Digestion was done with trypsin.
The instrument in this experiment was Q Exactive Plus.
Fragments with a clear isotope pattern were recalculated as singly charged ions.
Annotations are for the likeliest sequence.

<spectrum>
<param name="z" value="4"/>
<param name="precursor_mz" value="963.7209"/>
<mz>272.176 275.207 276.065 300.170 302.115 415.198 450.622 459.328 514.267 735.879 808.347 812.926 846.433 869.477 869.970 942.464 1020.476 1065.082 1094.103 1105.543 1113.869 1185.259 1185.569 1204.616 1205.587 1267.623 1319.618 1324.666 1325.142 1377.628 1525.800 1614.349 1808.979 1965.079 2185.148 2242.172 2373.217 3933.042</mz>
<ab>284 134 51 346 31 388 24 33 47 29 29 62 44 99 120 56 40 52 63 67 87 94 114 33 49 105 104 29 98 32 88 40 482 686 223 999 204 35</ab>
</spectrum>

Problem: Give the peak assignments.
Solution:
  275.207 y2+
  459.328 y4+
  1525.800 y13+
  812.926 y14++
  869.477 y15++
  1808.979 y16+
  1965.079 y18+
  2185.148 y20+
  2242.172 y21+
  2373.217 y22+
  300.170 b2+
  415.198 b3+
  514.267 b4+
  942.464 b8+
  1105.543 b9+
  1204.616 b10+
  1319.618 b11+
  272.176 a2+
  276.065 int. DC(cam)
  302.115 int. WD

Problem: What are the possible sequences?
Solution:
1. IWDVNGKEYVDC(cam)MGGYGVALVGHC(cam)NDRVVEAIKK: 0.99

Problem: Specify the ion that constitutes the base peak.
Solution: m/z 2242.172 is identified as y21+, representing the last 21 residues (GGYGVALVGHCNDRVVEAIKK), charge 1+.